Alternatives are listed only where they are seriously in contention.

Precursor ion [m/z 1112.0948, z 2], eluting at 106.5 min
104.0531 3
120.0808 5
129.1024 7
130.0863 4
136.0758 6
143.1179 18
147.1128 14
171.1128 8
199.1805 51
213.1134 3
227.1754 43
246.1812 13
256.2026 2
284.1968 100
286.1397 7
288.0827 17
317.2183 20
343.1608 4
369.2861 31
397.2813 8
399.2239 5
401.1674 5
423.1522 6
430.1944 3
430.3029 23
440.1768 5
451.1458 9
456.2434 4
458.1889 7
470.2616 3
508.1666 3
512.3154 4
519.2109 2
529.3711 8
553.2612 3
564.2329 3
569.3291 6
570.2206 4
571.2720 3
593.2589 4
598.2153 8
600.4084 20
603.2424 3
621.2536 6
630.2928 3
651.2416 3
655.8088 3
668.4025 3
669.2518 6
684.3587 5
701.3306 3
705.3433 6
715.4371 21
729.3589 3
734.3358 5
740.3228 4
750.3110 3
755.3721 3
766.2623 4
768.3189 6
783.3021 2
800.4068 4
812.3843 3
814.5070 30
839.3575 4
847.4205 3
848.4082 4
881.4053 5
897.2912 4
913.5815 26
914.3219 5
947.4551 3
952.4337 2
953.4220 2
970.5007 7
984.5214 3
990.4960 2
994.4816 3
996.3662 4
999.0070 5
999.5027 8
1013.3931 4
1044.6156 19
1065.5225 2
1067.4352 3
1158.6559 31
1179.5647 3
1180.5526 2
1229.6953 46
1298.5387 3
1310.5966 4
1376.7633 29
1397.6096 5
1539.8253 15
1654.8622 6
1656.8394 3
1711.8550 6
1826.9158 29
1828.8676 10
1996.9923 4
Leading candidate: IIGIN(deam)GDYFANMVVDAVLAVK 99%
Elemental formula: C102H163N23O30S | Theoretical neutral mass: 2222.1657 Da | Backbone bonds with an ion: 18 of 20 | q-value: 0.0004 | From protein: T-complex protein 1 subunit alpha (Tcp1, P11983) | Protein's organism: Mus musculus | Order taken from the database: N5-G6
Fragment annotation: y1 +K at 147.1128; y2 +V at 246.1812; y3 +A at 317.2183; y4 +L at 430.3029; y5 +V at 529.3711; y6 +A at 600.4084; y7 +D at 715.4371; y8 +V at 814.5070; y9 +V at 913.5815; y10 +M at 1044.6156; y11 +N at 1158.6559; y12 +A at 1229.6953; y13 +F at 1376.7633; y14 +Y at 1539.8253; y15 +D at 1654.8622; y17 +N(deam)G at 1826.9158; y18++ +I at 970.5007; y19 +G at 1996.9923; y19++ at 999.0070; b2 +II at 227.1754; b3 +G at 284.1968; b4 +I at 397.2813; b6 +N(deam)G at 569.3291; b7 +D at 684.3587; b8 +Y at 847.4205; b9 +F at 994.4816; b10 +A at 1065.5225; b11 +N at 1179.5647; b12 +M at 1310.5966; y1-H2O at 129.1024; y1-NH3 at 130.0863; y19-NH3++ at 990.4960; a2 at 199.1805; a3 at 256.2026; a4 at 369.2861; internal IG-CO at 143.1179; internal IG at 171.1128; internal GIN(deam) at 286.1397; internal N(deam)GD at 288.0827; internal GIN(deam)G at 343.1608; internal IGIN(deam) at 399.2239; internal IN(deam)GD at 401.1674; internal N(deam)GDY at 451.1458; immonium M at 104.0531; immonium F at 120.0808; immonium Y at 136.0758; y19++ 13C at 999.5027

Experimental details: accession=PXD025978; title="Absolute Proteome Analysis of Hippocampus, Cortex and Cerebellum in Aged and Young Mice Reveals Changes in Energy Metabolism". The biological source of the sample is Mus musculus. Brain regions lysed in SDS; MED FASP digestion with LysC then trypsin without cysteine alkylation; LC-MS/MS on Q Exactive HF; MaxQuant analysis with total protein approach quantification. Sample conditions: strain: C57BL/10J; extract: SDS lysate, MED FASP LysC and trypsin digest. Digestion protease: trypsin. Tandem mass spectra were obtained on Q Exactive HF by means of HCD fragmentation.